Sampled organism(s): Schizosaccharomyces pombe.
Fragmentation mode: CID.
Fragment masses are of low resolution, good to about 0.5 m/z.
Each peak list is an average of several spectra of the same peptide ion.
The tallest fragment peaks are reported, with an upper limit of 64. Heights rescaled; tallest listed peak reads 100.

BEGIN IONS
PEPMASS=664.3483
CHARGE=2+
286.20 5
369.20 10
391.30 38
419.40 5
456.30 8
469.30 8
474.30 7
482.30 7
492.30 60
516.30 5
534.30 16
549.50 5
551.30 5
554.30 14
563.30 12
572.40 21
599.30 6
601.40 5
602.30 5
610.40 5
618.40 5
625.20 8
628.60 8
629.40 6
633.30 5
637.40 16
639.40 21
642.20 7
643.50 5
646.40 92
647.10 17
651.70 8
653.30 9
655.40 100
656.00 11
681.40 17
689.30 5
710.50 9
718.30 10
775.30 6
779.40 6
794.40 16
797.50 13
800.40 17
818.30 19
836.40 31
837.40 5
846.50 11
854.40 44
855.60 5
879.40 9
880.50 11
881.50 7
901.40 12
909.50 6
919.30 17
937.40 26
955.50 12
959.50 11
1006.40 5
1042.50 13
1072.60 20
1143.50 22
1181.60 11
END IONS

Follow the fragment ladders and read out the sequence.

The 2+ precursor at m/z 664.3483 corresponds to a neutral mass of 1326.682 Da.

The y series is read from the C-terminus and starts from water plus a proton (19.018):
y(n) 391.30: +372.28 = tentatively W + W
y(n) 492.30: +101.00 = T
y(n) 639.40: +147.10 = F
y(n) 710.50: +71.10 = A
y(n) 797.50: +87.00 = S
y(n) 854.40: +56.90 = G
y(n) 955.50: +101.10 = T
y(n) 1042.50: +87.00 = S
y(n) 1143.50: +101.00 = T
Remaining mass between the last y ion and MH+: 184.19 = a gap that could be A + L/I, or P + S

b series, read from the N-terminus, beginning at a proton (1.007):
b(n) 286.20: +285.19 = a gap that could be E + R, or V + W
b(n) 618.40: +332.20 = a gap (residues unknown)
b(n) 689.30: +70.90 = A
b(n) 836.40: +147.10 = F
b(n) 937.40: +101.00 = T
b(n) 1181.60: +244.20 = a gap that could be D + E, or F + P, or L/I + M, or M(+15.99) + P
From the last b ion to the whole peptide (MH+ - H2O): 128.08 = K/Q

Putting the steps together: {184.19}TSTGSAFT{244.20}(K/Q). This is not a full sequence.

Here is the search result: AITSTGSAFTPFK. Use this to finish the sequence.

184.19: AI, 184.121 by calculation
244.20: PF, 244.121 by calculation
Calculated mass 1326.682 Da; observed 1326.682 Da.

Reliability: secure, 99%
Interpreted peaks: 391.30 = y3, 492.30 = y4, 639.40 = y5, 710.50 = y6, 797.50 = y7, 854.40 = y8, 955.50 = y9, 1042.50 = y10, 1143.50 = y11, 572.40 = y11 2+, 286.20 = b3, 618.40 = b7, 689.30 = b8, 836.40 = b9, 937.40 = b10, 1181.60 = b12, 779.40 = y7-H2O, 563.30 = y11-H2O 2+, 456.30 = b5-H2O, 909.50 = a10, 655.40 = parent-H2O 2+, 855.60 = y8 13C